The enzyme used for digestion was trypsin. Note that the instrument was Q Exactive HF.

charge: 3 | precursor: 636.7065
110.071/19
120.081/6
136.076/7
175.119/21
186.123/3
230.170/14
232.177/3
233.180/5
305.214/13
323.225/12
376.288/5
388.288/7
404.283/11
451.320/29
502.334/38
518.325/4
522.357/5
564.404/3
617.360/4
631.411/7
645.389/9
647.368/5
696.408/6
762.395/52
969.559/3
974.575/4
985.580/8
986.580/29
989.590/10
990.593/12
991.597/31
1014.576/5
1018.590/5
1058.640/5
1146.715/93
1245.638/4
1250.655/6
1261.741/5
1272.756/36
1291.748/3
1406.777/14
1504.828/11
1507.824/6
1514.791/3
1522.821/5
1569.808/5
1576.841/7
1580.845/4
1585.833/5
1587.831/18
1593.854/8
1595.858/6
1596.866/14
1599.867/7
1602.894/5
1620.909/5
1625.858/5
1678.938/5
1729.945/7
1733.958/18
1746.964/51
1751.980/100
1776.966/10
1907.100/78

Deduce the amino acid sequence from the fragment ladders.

The neutral mass of the precursor (m/z 636.7065, 3+) is 1907.098 Da.

y-ion ladder, read starting at the C-terminus, from H2O plus a proton (19.018):
y1 175.119: +156.101 = R
y ion 502.334: +327.215 = an open gap
y ion 617.360: +115.026 = D
y ion 1146.715: +529.355 = perhaps K(+304.21) + P (order unknown)
y ion 1261.741: +115.026 = D
y ion 1504.828: +243.087 = perhaps D + Q, or E + N, or G + W (order unknown)
From the last y ion to the intact peptide (MH+): 403.28 = V with the terminal +304.21

b series, N-terminal residue first, counted from a proton (1.007):
b1 404.283: +403.276 = V with the terminal +304.21
b2 518.325: +114.042 = N
b3 647.368: +129.043 = E
b4 762.395: +115.027 = D
b6 1291.748: +529.353 = perhaps K(+304.21) + P (order unknown)
b7 1406.777: +115.029 = D
b8 1507.824: +101.047 = T
b9 1620.909: +113.085 = L/I
Final b -> MH+ less water: 269.19 = perhaps L/I + R (order unknown)

Between the cleavages of b 1620.909 and y 175.119, by the precursor mass: 113.08 = L/I

Partial sequence: (+304.21)-VNED{529.353}DTLLR. Read L as L or I.

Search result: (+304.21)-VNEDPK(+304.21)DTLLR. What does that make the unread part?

529.353 Da is PK(+304.21), whose residues add up to 529.355.
Calculated mass 1907.097 Da; observed 1907.098 Da.

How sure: firm
Fragment matches: y1 (175.12); cleaved tag (305.21); a1 (376.29); b1 (404.28); y4 (502.33); b2 (518.33); y5 (617.36); DPK(+304.21) internal (645.39); b3 (647.37); b4 (762.40); y7 (1146.72); y8 (1261.74); b6 (1291.75); b7 (1406.78); y10 (1504.83); b8 (1507.82); b9-H2O (1602.89); b9 (1620.91)